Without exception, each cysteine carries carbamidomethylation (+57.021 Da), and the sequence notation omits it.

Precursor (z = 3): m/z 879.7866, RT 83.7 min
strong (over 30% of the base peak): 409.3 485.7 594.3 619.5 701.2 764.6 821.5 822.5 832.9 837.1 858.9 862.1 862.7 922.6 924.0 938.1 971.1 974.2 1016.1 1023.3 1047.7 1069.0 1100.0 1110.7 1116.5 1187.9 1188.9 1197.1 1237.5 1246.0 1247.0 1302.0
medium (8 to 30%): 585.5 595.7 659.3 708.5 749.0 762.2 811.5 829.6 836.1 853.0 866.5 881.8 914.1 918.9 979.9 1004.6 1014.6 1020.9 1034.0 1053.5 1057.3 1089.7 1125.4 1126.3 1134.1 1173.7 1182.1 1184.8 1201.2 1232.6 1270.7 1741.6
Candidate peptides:
#1 VSALLSDEMLELVSNNTGGLGQYVK, fairly high
Mods: none; Precursor mass error: +0.5 ppm; Share of listed intensity explained: 32%; Bond coverage: 9 of 24; Protein match: DUF7883 domain-containing protein (Tb07.22O10.150, Q57XQ2); Location: 54-78
Fragment annotation:
y3: 409.3
y5: 594.3
y12(2+): 619.5
b13(2+): 701.2
y7: 764.6
y8: 821.5
y8 M+1: 822.5
b16(2+): 858.9
y9: 922.6
y19(2+): 1034.0
y21(2+): 1134.1
b23-H2O(2+): 1187.9
y12 or b24-H2O(2+): 1237.5
b24(2+): 1246.0

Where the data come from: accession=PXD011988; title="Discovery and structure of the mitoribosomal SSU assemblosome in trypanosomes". organism=Trypanosoma brucei brucei TREU927. Experimental condition: strain: TREU927; material: affinity-purified mitoribosomal small subunit assembly intermediate. Cleavage enzyme: trypsin. These spectra were measured on LTQ Orbitrap Elite. Fragment masses are of low resolution, good to about 0.5 m/z.